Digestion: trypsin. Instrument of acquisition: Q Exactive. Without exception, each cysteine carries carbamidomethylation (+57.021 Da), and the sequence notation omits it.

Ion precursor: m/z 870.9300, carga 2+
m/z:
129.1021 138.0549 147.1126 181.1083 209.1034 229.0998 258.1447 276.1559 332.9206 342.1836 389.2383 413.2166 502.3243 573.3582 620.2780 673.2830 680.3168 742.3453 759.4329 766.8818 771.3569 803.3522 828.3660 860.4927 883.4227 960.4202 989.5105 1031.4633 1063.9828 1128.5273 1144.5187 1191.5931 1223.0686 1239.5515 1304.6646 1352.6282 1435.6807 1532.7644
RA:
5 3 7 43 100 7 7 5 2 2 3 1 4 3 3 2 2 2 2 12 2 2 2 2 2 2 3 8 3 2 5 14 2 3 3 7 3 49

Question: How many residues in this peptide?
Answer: Residues: 15.

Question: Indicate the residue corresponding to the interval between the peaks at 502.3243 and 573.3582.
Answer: The difference is 71.0339, which corresponds to alanine (A), residue mass 71.0371.

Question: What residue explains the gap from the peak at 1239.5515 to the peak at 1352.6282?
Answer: With a residue mass of 113.0841, leucine or isoleucine (L/I) matches the gap of 113.0767.

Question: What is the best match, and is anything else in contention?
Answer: HAPMISDETWAIIEK, probability 99%

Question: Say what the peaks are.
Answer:
129.10 y1-18
147.11 y1
181.11 a2
209.10 b2
229.10 PM internal
258.14 y2-18
276.16 y2
342.18 PMI internal
389.24 y3
502.32 y4
573.36 y5
620.28 b11^2
673.28 PMISDE internal
759.43 y6
766.88 y13^2
860.49 y7
989.51 y8
1191.59 y10
1239.55 b11
1304.66 y11
1352.63 b12
1532.76 y13

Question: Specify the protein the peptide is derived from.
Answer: Ribonucleoside-diphosphate reductase large subunit (rnr-1, Q03604), residues 118 to 132.

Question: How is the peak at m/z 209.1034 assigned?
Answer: You are looking at b2 at m/z 209.1034, which corresponds to the first 2 residues (HA), charge 1+.

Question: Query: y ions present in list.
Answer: y1, y2, y3, y4, y5, y6, y7, y8, y10, y11 and y13.